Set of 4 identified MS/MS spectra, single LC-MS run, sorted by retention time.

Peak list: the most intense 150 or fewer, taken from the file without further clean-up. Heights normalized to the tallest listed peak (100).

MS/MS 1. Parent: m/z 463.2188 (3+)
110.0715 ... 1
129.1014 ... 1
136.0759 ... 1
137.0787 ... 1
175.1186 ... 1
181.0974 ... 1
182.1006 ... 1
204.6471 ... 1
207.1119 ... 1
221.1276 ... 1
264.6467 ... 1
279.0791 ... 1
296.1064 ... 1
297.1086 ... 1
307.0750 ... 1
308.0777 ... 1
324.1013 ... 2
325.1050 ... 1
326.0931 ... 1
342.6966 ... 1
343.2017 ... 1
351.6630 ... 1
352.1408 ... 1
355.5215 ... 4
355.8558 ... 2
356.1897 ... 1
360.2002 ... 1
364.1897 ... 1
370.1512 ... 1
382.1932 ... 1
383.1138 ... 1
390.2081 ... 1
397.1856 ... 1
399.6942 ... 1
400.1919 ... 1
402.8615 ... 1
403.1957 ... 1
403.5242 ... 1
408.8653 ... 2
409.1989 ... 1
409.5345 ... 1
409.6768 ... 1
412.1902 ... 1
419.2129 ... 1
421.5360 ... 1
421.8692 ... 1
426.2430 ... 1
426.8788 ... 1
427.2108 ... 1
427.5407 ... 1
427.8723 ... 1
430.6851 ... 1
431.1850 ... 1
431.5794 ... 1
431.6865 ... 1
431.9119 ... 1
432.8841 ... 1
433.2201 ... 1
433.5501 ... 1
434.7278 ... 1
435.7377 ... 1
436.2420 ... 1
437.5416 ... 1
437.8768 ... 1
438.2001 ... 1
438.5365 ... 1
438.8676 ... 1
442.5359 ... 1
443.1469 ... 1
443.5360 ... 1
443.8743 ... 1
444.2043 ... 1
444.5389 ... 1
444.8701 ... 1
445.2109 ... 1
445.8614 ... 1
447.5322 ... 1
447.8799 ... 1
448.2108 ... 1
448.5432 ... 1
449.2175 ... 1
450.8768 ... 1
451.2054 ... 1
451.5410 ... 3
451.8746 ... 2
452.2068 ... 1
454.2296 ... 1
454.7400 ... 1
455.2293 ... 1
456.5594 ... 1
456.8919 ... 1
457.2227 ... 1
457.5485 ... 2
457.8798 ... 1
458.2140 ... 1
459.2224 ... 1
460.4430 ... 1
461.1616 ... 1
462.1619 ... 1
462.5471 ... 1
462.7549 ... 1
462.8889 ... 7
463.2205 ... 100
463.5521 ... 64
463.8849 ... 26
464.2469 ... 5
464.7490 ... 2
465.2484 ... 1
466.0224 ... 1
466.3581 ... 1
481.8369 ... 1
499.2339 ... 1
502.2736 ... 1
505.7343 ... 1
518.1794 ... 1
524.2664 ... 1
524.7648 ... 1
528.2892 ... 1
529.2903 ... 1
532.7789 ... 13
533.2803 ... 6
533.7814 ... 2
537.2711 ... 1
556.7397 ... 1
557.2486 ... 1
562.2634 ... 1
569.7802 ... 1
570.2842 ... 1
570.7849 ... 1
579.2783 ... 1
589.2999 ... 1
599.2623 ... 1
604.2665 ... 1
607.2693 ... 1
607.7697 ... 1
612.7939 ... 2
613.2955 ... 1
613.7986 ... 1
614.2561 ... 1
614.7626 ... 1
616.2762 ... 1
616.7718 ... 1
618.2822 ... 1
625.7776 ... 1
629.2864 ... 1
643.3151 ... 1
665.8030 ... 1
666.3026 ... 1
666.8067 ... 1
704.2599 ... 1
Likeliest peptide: YC[Carbamidomethyl]HGWRPAGQR, 0.99
Peak assignments:
110.07	imm. H
136.08	imm. Y
137.08	imm. Y isotope
175.12	y1
264.65	y5++
296.11	a2
297.11	a2 isotope
324.10	b2
325.11	b2 isotope
342.70	y6++
343.20	y6++ isotope
355.52	y9+++
355.86	y9+++ isotope
356.19	y9+++ 2nd isotope
360.20	y3
408.87	y10+++
409.20	y10+++ isotope
409.53	y10+++ 2nd isotope
430.69	b6++
431.19	b6++ isotope
431.69	b6++ 2nd isotope
435.74	y7++
436.24	y7++ isotope
443.15	b3-H2O
457.55	p-NH3+++
457.88	p-NH3+++ isotope
458.21	p-NH3+++ 2nd isotope
461.16	b3
462.16	b3 isotope
463.22	p+++
463.55	p+++ isotope
463.88	p+++ 2nd isotope
518.18	b4
524.27	y9-NH3++
524.76	y9-NH3++ isotope
528.29	y5
529.29	y5 isotope
532.78	y9++
533.28	y9++ isotope
533.78	y9++ 2nd isotope
537.27	internal HGWR
607.27	b10++
607.77	b10++ isotope
612.79	y10++
613.30	y10++ isotope
613.80	y10++ 2nd isotope
704.26	b5

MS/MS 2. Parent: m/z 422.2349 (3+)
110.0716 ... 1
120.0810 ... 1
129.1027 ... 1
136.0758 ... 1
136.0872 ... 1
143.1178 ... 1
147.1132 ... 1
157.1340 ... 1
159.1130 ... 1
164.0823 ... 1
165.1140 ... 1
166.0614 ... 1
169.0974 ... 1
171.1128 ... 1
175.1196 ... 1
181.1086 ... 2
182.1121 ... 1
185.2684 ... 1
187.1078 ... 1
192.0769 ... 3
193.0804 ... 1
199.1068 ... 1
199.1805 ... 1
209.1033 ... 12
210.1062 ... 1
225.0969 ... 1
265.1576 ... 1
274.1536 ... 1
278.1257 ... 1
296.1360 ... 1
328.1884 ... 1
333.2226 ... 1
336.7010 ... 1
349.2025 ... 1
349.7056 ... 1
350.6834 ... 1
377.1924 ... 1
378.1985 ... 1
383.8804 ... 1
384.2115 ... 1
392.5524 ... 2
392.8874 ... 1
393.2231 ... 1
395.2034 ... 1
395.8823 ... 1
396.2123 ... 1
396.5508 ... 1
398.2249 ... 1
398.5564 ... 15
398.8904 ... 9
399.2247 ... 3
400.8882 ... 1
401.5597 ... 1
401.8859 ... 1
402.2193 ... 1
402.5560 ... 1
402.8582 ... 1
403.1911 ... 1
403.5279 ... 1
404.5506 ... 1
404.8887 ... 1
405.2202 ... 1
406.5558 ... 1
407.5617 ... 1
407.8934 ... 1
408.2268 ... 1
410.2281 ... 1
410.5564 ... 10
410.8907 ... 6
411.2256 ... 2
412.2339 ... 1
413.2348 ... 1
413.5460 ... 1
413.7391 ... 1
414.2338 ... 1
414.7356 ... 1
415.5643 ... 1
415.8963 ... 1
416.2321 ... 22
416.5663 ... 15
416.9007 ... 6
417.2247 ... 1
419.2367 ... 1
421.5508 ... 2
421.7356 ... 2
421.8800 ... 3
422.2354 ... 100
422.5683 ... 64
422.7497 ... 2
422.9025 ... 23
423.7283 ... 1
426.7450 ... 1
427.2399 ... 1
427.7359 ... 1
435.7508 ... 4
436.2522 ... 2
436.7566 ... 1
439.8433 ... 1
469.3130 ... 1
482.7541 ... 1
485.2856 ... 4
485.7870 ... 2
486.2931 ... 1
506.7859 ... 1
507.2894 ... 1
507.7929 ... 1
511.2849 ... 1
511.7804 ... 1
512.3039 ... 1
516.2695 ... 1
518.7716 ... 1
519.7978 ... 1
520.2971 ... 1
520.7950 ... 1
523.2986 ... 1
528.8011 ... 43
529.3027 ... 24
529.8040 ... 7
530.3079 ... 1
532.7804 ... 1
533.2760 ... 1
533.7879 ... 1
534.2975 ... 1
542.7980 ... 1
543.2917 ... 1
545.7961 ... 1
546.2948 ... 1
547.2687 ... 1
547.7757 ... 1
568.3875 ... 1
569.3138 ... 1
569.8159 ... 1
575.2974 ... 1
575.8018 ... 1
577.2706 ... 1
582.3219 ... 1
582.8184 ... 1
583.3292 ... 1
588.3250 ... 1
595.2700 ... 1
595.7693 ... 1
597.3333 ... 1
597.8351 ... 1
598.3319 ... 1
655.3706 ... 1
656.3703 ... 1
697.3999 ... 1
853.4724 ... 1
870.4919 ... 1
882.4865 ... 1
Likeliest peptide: AHSVPTPRPFR, 0.90
Peak assignments:
110.07	imm. H
120.08	imm. F
159.11	internal SV-CO
169.10	internal SV-H2O
171.11	internal PT-CO
175.12	y1
181.11	a2
182.11	a2 isotope
187.11	internal SV
199.11	internal PT
209.10	b2
210.11	b2 isotope
225.10	internal HS
278.13	b3-H2O
296.14	b3
328.19	y5-NH3++
336.70	y5++
377.19	b4-H2O
378.20	b4-H2O isotope
395.20	b4
398.56	y10+++
398.89	y10+++ isotope
399.22	y10+++ 2nd isotope
416.23	p-H2O+++
416.57	p-H2O+++ isotope
416.90	p-H2O+++ 2nd isotope
419.24	y3
422.24	p+++
422.57	p+++ isotope
422.90	p+++ 2nd isotope
426.75	y7-H2O++
427.24	y7-NH3++
435.75	y7++
436.25	y7++ isotope
436.76	y7++ 2nd isotope
485.29	y8++
485.79	y8++ isotope
486.29	y8++ 2nd isotope
519.80	y9-H2O++
520.30	y9-H2O++ isotope
520.80	y9-H2O++ 2nd isotope
528.80	y9++
529.30	y9++ isotope
529.80	y9++ 2nd isotope
530.31	y9++ 3rd isotope
545.80	b10++
546.29	b10++ isotope
575.30	b6-H2O
588.33	y10-H2O++
597.33	y10++
597.84	y10++ isotope
598.33	y10++ 2nd isotope
655.37	y5-NH3
656.37	y5-NH3 isotope
853.47	y7-NH3
870.49	y7

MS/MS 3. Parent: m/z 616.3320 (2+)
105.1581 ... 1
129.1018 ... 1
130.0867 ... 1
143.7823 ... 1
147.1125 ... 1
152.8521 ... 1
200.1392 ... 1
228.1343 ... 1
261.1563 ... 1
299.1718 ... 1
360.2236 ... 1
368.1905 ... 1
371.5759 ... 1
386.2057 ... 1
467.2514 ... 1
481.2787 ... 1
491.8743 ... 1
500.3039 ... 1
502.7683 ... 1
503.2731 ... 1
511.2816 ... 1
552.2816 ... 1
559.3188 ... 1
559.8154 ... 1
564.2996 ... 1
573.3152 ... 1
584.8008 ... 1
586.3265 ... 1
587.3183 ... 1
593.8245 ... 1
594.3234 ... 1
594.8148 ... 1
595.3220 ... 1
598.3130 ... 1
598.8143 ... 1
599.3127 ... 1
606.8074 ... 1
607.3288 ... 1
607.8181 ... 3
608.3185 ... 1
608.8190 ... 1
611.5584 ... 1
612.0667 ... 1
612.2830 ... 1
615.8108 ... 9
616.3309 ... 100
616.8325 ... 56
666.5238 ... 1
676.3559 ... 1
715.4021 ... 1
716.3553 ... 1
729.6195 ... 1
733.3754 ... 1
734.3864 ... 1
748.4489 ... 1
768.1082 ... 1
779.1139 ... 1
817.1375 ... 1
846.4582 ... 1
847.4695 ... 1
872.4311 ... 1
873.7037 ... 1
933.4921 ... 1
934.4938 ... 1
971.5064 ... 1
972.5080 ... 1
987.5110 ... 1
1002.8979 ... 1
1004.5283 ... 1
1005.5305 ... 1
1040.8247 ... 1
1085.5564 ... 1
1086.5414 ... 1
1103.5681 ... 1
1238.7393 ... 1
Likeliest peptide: NLASLGC[Carbamidomethyl]RVNK, 0.99
Peak assignments:
129.10	y1-H2O
130.09	y1-NH3
147.11	y1
200.14	a2
228.13	b2
261.16	y2
299.17	b3
360.22	y3
368.19	b4-H2O
386.21	b4
467.25	y8++
481.28	b5-H2O
502.77	y9++
503.27	y9++ isotope
607.33	p-H2O++
607.82	p-NH3++
608.32	p-NH3++ isotope
608.82	p-NH3++ 2nd isotope
616.33	p++
616.83	p++ isotope
676.36	y5
716.36	y6-NH3
733.38	y6
846.46	y7
872.43	b8
933.49	y8
934.49	y8 isotope
971.51	b9
972.51	b9 isotope
987.51	y9-NH3
1004.53	y9
1005.53	y9 isotope
1085.56	b10

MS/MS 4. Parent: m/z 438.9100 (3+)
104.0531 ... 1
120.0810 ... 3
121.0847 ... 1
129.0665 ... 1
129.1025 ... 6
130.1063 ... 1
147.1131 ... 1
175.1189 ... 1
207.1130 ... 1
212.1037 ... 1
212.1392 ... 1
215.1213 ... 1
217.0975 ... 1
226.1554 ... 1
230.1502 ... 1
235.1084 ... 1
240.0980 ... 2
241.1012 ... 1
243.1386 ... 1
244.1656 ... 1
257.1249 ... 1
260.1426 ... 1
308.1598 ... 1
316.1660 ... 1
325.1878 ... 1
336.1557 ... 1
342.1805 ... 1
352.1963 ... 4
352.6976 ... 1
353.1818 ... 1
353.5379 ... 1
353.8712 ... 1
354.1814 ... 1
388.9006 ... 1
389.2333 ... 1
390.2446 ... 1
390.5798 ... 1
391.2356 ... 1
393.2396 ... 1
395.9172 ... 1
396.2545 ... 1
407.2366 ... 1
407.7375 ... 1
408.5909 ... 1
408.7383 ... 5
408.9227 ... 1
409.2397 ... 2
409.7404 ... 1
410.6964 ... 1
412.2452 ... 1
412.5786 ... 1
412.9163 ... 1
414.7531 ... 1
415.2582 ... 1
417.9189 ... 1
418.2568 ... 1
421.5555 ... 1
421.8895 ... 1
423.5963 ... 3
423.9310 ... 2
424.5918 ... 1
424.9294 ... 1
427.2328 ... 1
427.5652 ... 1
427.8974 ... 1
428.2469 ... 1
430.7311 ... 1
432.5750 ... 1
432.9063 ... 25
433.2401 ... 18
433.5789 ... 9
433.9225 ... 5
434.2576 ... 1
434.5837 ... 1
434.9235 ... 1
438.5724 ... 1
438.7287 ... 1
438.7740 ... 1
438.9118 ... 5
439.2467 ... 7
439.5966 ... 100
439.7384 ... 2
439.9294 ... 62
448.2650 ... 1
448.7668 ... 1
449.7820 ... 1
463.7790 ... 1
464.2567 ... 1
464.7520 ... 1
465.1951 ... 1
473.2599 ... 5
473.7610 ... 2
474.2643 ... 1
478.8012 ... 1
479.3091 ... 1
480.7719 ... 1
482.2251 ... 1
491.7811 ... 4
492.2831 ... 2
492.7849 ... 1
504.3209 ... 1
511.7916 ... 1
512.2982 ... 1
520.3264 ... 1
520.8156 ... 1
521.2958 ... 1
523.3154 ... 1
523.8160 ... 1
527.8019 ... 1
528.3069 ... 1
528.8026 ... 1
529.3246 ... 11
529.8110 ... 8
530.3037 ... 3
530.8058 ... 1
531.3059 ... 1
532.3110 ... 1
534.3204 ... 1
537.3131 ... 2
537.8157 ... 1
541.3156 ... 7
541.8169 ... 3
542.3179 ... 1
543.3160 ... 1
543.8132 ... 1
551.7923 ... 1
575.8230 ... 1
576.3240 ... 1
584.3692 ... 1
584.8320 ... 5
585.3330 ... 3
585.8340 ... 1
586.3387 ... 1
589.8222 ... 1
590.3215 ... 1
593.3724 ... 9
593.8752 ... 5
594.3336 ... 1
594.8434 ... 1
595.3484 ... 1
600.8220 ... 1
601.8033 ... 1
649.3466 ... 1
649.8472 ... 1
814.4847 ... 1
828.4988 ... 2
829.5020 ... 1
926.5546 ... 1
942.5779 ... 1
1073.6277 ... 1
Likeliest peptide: QQLELGRDLSR, 0.90
Peak assignments:
175.12	y1
240.10	b2-NH3
241.10	b2-NH3 isotope
257.12	b2
352.20	y6++
352.70	y6++ isotope
353.18	b3-NH3
353.54	y9+++
353.87	y9+++ isotope
354.18	b3-NH3 isotope
408.74	y7++
409.24	y7++ isotope
409.74	y7++ 2nd isotope
432.91	p-H2O+++
433.24	p-H2O+++ isotope
433.58	p-H2O+++ 2nd isotope
438.91	p+++
439.25	p+++ isotope
464.26	y8-H2O++
464.75	y8-NH3++
473.26	y8++
473.76	y8++ isotope
474.26	y8++ 2nd isotope
482.23	b4-NH3
521.30	y9-NH3++
529.81	y9++
584.83	y10-H2O++
585.33	y10-H2O++ isotope
585.83	y10-H2O++ 2nd isotope
586.34	y10-H2O++ 3rd isotope
594.33	b5-H2O

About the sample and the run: Experimental condition: run type: standard. Fragmentation | HCD. No biological sample was used; the peptides were synthesised.